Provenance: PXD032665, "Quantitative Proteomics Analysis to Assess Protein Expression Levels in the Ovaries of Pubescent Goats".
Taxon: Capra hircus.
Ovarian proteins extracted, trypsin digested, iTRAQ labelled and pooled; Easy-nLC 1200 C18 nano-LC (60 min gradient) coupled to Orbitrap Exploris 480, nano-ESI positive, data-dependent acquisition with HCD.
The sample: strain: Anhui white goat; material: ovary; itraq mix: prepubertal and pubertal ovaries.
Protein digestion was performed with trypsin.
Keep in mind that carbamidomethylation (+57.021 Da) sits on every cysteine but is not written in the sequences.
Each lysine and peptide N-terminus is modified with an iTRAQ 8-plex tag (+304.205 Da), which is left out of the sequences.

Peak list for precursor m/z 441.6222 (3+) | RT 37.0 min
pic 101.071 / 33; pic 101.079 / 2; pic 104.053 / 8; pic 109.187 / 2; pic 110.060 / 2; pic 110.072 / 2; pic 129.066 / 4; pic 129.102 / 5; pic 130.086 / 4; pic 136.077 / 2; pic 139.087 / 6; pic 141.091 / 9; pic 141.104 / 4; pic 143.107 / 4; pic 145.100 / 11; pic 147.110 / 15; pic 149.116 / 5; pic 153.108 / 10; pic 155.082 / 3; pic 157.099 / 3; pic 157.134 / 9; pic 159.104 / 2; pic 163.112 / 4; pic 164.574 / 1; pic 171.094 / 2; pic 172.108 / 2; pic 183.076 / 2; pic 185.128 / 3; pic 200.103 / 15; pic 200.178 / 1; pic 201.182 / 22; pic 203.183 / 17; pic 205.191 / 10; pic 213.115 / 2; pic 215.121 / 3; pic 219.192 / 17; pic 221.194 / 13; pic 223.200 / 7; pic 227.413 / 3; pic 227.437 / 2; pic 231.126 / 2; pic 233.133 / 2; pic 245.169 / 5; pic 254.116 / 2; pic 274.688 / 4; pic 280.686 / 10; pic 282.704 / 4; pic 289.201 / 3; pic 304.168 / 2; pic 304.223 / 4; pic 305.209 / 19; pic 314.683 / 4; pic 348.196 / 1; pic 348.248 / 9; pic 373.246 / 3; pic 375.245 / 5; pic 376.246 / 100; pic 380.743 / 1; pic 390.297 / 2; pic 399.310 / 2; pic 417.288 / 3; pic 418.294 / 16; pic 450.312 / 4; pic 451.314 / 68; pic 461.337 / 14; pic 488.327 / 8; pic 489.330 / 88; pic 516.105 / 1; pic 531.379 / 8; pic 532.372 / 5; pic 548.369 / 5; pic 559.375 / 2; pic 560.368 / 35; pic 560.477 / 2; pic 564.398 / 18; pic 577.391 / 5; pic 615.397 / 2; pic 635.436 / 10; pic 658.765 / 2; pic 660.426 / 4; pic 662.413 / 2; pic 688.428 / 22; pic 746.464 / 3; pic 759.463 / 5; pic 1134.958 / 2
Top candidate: ALAQALK - about even, 50%; ALAQAIK - about even, 50%
Matched peaks, assuming the first: 101.071 immonium Q, 157.134 internal LA-CO, 172.108 internal AQ-CO, 185.128 internal LA, 200.103 internal AQ, 282.704 y2++, 305.209 cleaved tag, 348.248 a1, 376.246 b1, 451.314 y1, 461.337 a2, 489.330 b2, 532.372 a3, 560.368 b3, 564.398 y2, 635.436 y3, 660.426 a4, 688.428 b4, 746.464 y4-NH3, 759.463 b5